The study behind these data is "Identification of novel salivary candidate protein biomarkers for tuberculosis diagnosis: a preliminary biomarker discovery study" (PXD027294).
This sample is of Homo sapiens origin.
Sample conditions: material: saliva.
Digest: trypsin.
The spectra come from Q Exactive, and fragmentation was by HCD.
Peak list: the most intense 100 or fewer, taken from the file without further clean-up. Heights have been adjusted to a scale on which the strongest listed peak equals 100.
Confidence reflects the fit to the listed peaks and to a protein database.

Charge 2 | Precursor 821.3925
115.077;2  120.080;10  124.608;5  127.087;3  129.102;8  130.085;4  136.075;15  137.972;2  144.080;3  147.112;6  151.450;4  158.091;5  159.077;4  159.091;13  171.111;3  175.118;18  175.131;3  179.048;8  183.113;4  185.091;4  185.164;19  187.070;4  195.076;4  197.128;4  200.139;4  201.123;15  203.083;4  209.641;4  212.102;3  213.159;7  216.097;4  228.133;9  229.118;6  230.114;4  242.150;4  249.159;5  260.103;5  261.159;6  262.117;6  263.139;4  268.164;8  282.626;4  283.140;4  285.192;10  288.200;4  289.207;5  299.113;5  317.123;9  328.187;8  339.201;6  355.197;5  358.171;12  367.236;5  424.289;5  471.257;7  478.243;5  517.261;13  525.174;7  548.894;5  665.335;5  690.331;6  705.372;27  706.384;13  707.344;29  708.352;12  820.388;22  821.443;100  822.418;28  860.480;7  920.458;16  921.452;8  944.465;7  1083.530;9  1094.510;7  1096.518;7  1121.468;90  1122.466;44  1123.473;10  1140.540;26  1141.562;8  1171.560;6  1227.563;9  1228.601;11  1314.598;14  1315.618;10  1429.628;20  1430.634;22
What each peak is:
| m/z | ion |
|---|---|
| 707.344 | y6 |
| 1140.540 | y10 |
| 1430.634 | y13 13C |
| 1429.628 | y13 |
| 185.164 | a2 |
| 175.118 | y1 |
| 920.458 | y8 |
| 136.075 | imm Y |
| 1314.598 | y12 |
| 708.352 | y6 13C |
| 1227.563 | y11 |
| 1083.530 | y9 |
| 328.187 | b3 |
| 213.159 | b2 |
| 478.243 | y4-H2O |
| 158.091 | y1-NH3 |
Putative peptide: VIDSSGYVNPNYTGR - 0.99
Mods: none
Molecular formula: C71H108N20O25
Theoretical neutral mass: 1640.7794 Da
Mass error: -5.5 ppm
Backbone bonds with an ion: 8 of 14
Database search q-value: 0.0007
Protein match: Polymeric immunoglobulin receptor (PIGR, P01833)
Location: 176-190
Taxon: Homo sapiens